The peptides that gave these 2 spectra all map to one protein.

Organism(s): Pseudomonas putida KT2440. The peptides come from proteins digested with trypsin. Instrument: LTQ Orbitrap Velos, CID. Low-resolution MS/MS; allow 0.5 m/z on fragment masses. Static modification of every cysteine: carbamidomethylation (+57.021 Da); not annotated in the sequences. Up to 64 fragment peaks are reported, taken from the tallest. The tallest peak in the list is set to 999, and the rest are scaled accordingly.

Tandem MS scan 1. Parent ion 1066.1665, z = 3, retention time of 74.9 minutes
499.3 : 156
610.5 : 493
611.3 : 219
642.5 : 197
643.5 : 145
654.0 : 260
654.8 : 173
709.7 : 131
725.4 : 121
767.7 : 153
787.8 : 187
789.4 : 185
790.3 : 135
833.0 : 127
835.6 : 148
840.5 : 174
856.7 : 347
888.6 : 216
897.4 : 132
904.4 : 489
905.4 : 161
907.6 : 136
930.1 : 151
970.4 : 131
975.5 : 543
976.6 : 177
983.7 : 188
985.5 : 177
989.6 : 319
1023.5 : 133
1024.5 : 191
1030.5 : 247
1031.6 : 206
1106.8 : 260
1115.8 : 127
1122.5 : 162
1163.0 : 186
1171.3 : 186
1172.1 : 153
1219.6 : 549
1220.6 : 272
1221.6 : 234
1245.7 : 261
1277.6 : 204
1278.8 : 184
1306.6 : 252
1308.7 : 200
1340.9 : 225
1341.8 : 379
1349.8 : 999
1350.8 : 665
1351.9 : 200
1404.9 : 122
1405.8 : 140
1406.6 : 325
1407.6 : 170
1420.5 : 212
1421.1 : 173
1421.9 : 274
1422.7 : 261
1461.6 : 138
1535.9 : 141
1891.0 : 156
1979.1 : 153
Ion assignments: 499.3 -> b4, 610.5 -> y12(2+), 642.5 -> y7, 654.0 -> y13(2+), 789.4 -> y8, 856.7 -> b7, 888.6 -> b14(2+), 904.4 -> y9, 905.4 -> y9+i, 975.5 -> y10, 976.6 -> y10+i, 985.5 -> b8, 989.6 -> b16(2+), 1106.8 -> y20(2+), 1122.5 -> y11, 1171.3 -> y21(2+), 1219.6 -> y12, 1220.6 -> y12+i, 1277.6 -> b10, 1278.8 -> b10+i, 1306.6 -> y13, 1349.8 -> y24(2+), 1405.8 -> b11, 1406.6 -> y25(2+), 1420.5 -> b24(2+), 1891.0 -> b15
Ranking:
1) AWQLPLFEEYQEQLDSPFADM(ox)GNIGGPK	99%

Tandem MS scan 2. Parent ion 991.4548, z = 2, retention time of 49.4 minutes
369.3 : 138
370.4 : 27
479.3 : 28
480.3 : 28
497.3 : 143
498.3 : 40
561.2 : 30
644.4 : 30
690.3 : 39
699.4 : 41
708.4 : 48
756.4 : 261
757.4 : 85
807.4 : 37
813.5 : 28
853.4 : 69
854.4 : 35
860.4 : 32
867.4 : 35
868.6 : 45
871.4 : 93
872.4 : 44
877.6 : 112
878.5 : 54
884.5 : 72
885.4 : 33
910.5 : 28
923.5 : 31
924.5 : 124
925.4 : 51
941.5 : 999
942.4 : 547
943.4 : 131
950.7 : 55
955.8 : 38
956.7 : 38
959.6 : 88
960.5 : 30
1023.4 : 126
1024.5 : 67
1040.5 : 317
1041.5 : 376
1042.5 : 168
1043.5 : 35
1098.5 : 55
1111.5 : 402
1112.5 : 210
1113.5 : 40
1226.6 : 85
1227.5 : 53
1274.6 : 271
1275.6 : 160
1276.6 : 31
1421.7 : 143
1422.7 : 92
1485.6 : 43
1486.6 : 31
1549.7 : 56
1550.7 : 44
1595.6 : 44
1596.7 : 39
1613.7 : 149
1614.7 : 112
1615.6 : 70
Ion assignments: 369.3 -> y3, 370.4 -> y3+i, 479.3 -> y4-H2O, 497.3 -> y4, 498.3 -> y4+i, 561.2 -> b6, 690.3 -> b7-H2O, 699.4 -> y6, 708.4 -> b7, 756.4 -> y7, 757.4 -> y7+i, 853.4 -> b8-H2O, 854.4 -> b8-H2O+i, 867.4 -> y8-NH3, 871.4 -> b8, 872.4 -> b8+i, 877.6 -> y17(2+), 884.5 -> y8, 885.4 -> y8+i, 923.5 -> y9-H2O, 924.5 -> b9-H2O or y9-NH3, 941.5 -> y9, 1023.4 -> b10-H2O or y10-NH3, 1040.5 -> y10, 1041.5 -> b10, 1042.5 -> b10+i, 1098.5 -> b11, 1111.5 -> y11, 1112.5 -> y11+i, 1226.6 -> b12, 1227.5 -> b12+i, 1274.6 -> y12, 1275.6 -> y12+i, 1421.7 -> y13, 1422.7 -> y13+i, 1485.6 -> b15, 1486.6 -> b15+i, 1549.7 -> y15, 1550.7 -> y15+i, 1595.6 -> b16-H2O, 1613.7 -> b16, 1614.7 -> b16+i
Ranking:
1) DLGM(ox)GAFYAVGQGSDQPPR	99%

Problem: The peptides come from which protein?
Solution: Probable cytosol aminopeptidase (pepA, Q88P73).

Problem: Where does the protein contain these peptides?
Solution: DLGMGAFYAVGQGSDQPPR (228-246), AWQLPLFEEYQEQLDSPFADMGNIGGPK (414-441).

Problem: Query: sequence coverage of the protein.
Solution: 47 out of 497 residues (9%).